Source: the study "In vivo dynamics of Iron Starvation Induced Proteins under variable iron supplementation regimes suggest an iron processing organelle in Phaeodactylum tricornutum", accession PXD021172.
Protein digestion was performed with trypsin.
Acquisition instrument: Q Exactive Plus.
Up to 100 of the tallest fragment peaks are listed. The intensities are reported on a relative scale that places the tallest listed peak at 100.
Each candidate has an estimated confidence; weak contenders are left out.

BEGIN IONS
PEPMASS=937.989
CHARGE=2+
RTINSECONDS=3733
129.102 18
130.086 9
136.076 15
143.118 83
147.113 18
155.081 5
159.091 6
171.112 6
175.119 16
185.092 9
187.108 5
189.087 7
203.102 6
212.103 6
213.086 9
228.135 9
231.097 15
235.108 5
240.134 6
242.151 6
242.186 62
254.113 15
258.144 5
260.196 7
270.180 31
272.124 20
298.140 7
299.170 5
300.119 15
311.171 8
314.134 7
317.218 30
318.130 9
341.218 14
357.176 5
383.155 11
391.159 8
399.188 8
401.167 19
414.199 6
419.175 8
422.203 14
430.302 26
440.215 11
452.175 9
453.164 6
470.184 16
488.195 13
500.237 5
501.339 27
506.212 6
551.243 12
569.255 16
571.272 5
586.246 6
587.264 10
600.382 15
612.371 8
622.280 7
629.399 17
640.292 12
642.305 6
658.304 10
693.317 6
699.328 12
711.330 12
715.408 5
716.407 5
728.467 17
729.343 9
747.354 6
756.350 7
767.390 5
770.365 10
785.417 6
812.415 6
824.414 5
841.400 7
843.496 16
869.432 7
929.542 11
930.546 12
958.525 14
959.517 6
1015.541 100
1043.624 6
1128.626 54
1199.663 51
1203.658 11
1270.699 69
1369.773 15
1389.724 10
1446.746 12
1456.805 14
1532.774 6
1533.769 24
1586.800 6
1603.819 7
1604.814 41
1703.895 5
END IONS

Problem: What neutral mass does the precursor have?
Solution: 1873.963 Da, i.e. (m/z − 1.00728) × 2.

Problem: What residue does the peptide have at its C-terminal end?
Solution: Lysine, symbol K.

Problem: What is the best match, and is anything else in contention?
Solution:
1. STTESVAALGDDVQALGLK | near certain, 99%

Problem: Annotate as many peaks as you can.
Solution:
| m/z | ion |
|---|---|
| 1015.541 | y10 |
| 143.118 | internal VA-CO |
| 1270.699 | y13 |
| 242.186 | y2-H2O |
| 1128.626 | y11 |
| 1199.663 | y12 |
| 317.218 | y3 |
| 501.339 | y5 |
| 430.302 | y4 |
| 272.124 | b3-H2O |
| 401.167 | b4-H2O |
| 129.102 | y1-H2O |
| 147.113 | y1 |
| 629.399 | y6 |
| 728.467 | y7 |
| 843.496 | y8 |
| 300.119 | internal TES-H2O |
| 231.097 | internal TE |
| 1369.773 | y14 |
| 958.525 | y9 |
| 1456.805 | y15 |
| 488.195 | b5-H2O |
| 658.304 | b7-H2O |
| 587.264 | b6-H2O |
| 729.343 | b8-H2O |
| 130.086 | y1-NH3 |
| 318.130 | internal TES |
| 228.135 | internal VQ |
| 213.086 | internal TE-H2O |
| 185.092 | internal TT-H2O |
| 419.175 | b4 |
| 612.371 | y6-NH3 |
| 260.196 | y2 |
| 189.087 | b2 |
| 240.134 | internal SVA-H2O |
| 171.112 | internal VA |
| 242.151 | internal VAA |
| 747.354 | b8 |
| 506.212 | b5 |
| 414.199 | internal DVQA |
| 203.102 | internal TT |
| 299.170 | internal VQA |
| 357.176 | internal ALGD |
| 258.144 | internal SVA |
| 187.108 | internal SV |

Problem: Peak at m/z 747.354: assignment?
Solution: That peak, m/z 747.354, is b8: the first 8 residues (STTESVAA), charge 1+.

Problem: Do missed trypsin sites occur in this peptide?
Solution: No site was missed.

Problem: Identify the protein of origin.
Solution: PsbP C-terminal domain-containing protein (PHATRDRAFT_48359, B7G6V4), residues 123 to 141.